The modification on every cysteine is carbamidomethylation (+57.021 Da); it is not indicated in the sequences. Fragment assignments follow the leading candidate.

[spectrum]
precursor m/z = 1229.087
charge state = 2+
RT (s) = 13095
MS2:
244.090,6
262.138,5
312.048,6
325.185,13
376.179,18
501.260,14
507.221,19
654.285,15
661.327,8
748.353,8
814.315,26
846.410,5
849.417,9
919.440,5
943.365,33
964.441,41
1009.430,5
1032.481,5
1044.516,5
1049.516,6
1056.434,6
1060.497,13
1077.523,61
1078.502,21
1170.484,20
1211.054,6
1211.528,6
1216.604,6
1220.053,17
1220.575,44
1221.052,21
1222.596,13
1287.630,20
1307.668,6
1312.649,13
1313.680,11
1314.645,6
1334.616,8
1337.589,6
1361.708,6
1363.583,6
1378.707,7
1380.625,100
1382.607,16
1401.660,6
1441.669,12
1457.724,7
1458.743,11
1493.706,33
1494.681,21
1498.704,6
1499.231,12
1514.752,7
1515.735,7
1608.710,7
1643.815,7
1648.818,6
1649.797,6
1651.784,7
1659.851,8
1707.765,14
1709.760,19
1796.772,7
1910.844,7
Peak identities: 262.14 [y2 +DK]; 376.18 [y3 +N]; 507.22 [y4 +M]; 654.29 [y5 +F]; 814.32 [y6 +C]; 943.37 [y7 +E]; 1056.43 [y8 +I]; 1170.48 [y9 +N]; 1380.63 [y11 +PL]; 1493.71 [y12 +L]; 1608.71 [y13 +D]; 1709.76 [y14 +T]; 1796.77 [y15 +S]; 1910.84 [y16 +N]; 661.33 [b6]; 748.35 [b7 +S]; 849.42 [b8 +T]; 964.44 [b9 +D]; 1077.52 [b10 +L]; 1287.63 [b12 +PL]; 1514.75 [b14 +NI]; 1643.82 [b15 +E]; 1363.58 [y11-17]; 1060.50 [b10-17]; 1032.48 [b18-18^2]; 1049.52 [a10]; 1220.05 [precursor-18^2]; 1220.58 [precursor-17^2]; 325.19 [int. PLN]
Possible sequences:
1. KLMSSNSTDLPLNIECFMNDK, secure
Mods: only the fixed ones
Monoisotopic mass: 2456.1386 Da
Organism: Homo sapiens
Measured neutral mass: 2456.159 Da

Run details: Taxon: Homo sapiens. Conditions of this sample: material: cell lysate tryptic digest; method: 1D RP UHPLC-MS/MS, 360 min gradient. Digestion protease: trypsin. Fragmentation technique: HCD.